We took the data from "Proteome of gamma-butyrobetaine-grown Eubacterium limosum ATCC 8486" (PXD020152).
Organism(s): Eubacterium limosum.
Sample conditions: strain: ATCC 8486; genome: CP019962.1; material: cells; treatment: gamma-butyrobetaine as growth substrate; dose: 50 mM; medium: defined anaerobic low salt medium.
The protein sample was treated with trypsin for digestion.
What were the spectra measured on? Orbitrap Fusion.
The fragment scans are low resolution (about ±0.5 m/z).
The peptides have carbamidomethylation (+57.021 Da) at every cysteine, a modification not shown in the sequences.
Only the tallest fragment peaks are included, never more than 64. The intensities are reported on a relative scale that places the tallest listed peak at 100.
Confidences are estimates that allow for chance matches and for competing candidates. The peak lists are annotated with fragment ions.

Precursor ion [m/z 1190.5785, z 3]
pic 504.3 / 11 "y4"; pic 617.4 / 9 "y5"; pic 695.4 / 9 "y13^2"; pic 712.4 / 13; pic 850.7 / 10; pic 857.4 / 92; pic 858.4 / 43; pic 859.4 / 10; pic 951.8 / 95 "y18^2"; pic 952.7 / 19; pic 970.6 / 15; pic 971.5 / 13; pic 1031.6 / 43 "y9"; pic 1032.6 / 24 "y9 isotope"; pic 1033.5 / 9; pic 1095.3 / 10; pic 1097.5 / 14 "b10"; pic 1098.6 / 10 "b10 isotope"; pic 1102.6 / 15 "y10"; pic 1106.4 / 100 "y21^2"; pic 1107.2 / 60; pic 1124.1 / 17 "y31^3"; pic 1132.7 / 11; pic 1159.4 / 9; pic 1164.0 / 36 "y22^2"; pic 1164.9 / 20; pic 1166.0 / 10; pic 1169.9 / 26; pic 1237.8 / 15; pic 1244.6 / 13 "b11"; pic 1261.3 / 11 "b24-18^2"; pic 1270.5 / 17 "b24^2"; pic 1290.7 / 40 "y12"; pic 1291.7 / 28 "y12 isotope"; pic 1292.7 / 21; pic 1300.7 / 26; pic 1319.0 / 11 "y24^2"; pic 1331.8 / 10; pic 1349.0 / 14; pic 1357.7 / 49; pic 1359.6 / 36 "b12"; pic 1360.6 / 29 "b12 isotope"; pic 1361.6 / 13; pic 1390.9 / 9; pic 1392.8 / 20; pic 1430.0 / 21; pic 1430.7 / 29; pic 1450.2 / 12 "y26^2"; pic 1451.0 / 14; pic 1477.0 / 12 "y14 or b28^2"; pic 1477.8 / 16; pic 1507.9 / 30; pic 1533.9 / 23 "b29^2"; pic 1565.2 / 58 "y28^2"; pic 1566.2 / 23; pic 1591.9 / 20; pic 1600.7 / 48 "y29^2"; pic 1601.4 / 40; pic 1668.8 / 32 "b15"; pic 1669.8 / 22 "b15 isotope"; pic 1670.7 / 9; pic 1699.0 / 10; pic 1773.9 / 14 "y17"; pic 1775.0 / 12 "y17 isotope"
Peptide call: AEGIADDDM[+15.9949]YFDPLVKPISSVTSAGEEVLDTIR - 99%
Elemental formula: C155H245N37O57S | Intensity explained: 51% | Cleavages seen: 16 of 32 | Residues the ladder does not order: A1-E2, G3-I4, D8-M9, P13-V15, P17-S20, T22-S23, G25-V28, D30-R33